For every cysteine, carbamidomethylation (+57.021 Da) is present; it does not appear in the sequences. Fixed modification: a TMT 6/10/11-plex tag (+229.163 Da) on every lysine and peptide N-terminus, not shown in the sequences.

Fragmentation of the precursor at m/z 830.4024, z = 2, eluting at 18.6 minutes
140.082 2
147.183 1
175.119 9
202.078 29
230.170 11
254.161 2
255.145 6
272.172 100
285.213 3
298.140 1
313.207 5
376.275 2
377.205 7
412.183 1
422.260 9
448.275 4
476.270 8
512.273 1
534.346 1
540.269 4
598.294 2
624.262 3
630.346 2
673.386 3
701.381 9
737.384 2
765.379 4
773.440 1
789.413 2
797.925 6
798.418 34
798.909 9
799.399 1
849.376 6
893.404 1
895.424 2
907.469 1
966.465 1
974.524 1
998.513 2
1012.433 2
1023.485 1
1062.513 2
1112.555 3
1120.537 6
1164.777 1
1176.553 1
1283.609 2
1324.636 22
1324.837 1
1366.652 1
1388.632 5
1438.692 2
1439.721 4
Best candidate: M[Oxidation]YPGAPAQ[Deamidated]NPDPR (0.95)
Elemental formula: C69[13C]4H111N18[15N]O23S; Precursor mass error: -1.4 ppm; Share of listed intensity explained: 62%; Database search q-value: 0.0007
Assigned peaks: 175.12 = y1, 230.17 = tag ion, 254.16 = y2-H2O, 255.15 = y2-NH3, 272.17 = y2, 298.14 = internal-PAQ[Deamidated], 377.21 = b1, 412.18 = internal-PAQ[Deamidated]N, 476.27 = b2-CH4SO, 512.27 = a2, 540.27 = b2, 598.29 = y5, 624.26 = internal-PAQ[Deamidated]NPD, 630.35 = b4-CH4SO, 701.38 = b5-CH4SO, 737.38 = a5, 765.38 = b5, 895.42 = y8, 966.47 = y9, 998.51 = b8-CH4SO, 1023.49 = y10, 1062.51 = b8, 1112.56 = b9-CH4SO, 1120.54 = y11, 1176.55 = b9, 1283.61 = y12, 1324.64 = b11-CH4SO, 1388.63 = b11

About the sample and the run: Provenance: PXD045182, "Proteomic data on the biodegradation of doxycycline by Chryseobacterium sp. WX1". Sampled organism(s): Chryseobacterium sp. P567. Conditions of this sample: strain: WX1; material: cells; time: 24 h; medium: doxycycline degradation medium. Protein cleavage by trypsin. Setup: Orbitrap Exploris 480, HCD.